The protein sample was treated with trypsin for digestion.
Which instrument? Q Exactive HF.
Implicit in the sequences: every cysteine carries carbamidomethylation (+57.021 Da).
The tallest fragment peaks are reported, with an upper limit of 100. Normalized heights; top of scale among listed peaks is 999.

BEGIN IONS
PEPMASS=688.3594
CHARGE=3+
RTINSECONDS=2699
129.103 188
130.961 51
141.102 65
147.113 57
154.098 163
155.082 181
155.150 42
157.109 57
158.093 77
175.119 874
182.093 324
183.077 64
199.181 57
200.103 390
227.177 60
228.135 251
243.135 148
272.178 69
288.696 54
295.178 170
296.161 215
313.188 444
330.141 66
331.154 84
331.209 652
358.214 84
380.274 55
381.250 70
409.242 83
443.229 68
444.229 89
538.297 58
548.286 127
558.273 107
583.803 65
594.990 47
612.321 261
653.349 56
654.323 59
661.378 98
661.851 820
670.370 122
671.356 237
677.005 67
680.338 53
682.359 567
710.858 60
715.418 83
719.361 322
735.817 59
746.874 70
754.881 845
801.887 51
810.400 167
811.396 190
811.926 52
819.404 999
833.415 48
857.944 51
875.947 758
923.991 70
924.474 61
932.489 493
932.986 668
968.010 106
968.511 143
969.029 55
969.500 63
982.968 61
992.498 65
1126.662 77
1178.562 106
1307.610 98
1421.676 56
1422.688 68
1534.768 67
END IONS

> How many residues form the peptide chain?
Residues: 19.

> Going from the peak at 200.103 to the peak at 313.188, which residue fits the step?
The difference is 113.085, which corresponds to leucine or isoleucine (L/I), residue mass 113.084.

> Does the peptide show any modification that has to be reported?
No, nothing to report.

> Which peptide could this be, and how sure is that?
QALLEADVGAHQDRIDGVR
Assignment confidence: secure, 99%

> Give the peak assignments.
* 157.109 = y1-H2O+
* 158.093 = y1-NH3+
* 175.119 = y1+
* 182.093 = b2-H2O+
* 183.077 = b2-NH3+
* 199.181 = internal LL-CO
* 200.103 = b2+
* 227.177 = internal LL
* 228.135 = internal VGA
* 243.135 = internal LE
* 295.178 = b3-H2O+
* 296.161 = b3-NH3+
* 313.188 = b3+
* 331.209 = y3+
* 358.214 = y6++
* 409.242 = b4-NH3+
* 548.286 = y9++
* 583.803 = y10++
* 612.321 = y11++
* 661.851 = y12++
* 682.359 = precursor-H2O+++
* 710.858 = y13-NH3++
* 715.418 = y6+
* 719.361 = y13++
* 754.881 = y14++
* 810.400 = y15-H2O++
* 819.404 = y15++
* 875.947 = y16++
* 932.489 = y17++
* 932.986 = y17++ isotope
* 968.010 = y18++
* 968.511 = b10+

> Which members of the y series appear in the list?
y1, y3, y6, y9, y10, y11, y12, y13, y14, y15, y16, y17 and y18.

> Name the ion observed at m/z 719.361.
The ion at m/z 719.361 is y13++, corresponding to the last 13 residues (DVGAHQDRIDGVR), charge 2+.

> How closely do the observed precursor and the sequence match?
Error in ppm: +0.4 (calculated m/z 688.3591).

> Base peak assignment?
m/z 819.404 is due to y15++, that is, the last 15 residues (EADVGAHQDRIDGVR), charge 2+.